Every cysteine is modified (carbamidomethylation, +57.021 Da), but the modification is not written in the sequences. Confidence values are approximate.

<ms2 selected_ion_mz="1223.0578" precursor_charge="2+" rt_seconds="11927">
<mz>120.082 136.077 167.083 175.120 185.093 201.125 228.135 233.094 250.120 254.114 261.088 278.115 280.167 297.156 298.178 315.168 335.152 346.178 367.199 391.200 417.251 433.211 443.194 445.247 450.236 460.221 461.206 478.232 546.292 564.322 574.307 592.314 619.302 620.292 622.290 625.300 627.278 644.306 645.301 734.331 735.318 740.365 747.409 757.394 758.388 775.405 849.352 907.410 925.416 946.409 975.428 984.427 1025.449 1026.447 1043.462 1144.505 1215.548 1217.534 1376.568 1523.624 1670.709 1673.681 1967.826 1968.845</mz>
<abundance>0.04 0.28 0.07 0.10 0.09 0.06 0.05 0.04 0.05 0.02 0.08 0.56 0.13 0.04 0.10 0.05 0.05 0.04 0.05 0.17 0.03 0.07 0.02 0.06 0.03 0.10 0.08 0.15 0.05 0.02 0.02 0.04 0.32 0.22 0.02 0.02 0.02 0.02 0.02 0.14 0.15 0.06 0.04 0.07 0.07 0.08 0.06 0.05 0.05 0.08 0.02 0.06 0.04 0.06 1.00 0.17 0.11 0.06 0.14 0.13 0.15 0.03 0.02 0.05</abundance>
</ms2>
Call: YNLSPSIFFCATPPDDGNLCR as its M+1 isotope (probable)
Formula: C107H158N28O34S2
Intensity explained: 74%
Backbone bonds with an ion: 13 of 20
Measured neutral mass: 2444.101 Da (M+1 peak)
Order not fixed by the main ion series: Y1-N2, P5-I7, F8-C10, G17-L19
Fragment assignments: 120.082 F immonium; 136.077 Y immonium; 167.083 internal SP-H2O; 175.120 y1; 185.093 internal SP; 201.125 internal LS; 228.135 internal NL; 250.120 a2; 261.088 b2-NH3; 278.115 b2; 280.167 internal LSP-H2O; 297.156 internal NLS-H2O; 298.178 internal LSP; 315.168 internal NLS; 335.152 y2; 367.199 internal ATPP; 391.200 b3; 445.247 internal PSIF; 450.236 a4; 460.221 b4-H2O; 461.206 b4-NH3; 478.232 b4; 592.314 internal PSIFF; 619.302 y5; 644.306 b6-H2O; 734.331 y6; 747.409 a7; 757.394 b7-H2O; 775.405 b7; 849.352 y7; 946.409 y8; 975.428 y17-NH3²⁺; 1025.449 y9-H2O; 1026.447 y9-H2O iso1; 1043.462 y9; 1144.505 y10; 1215.548 y11

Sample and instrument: Source organism: Homo sapiens. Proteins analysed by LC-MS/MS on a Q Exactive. Sample details: method: Q Exactive, LC-MS/MS. The protease here was trypsin. Fragmentation type: HCD.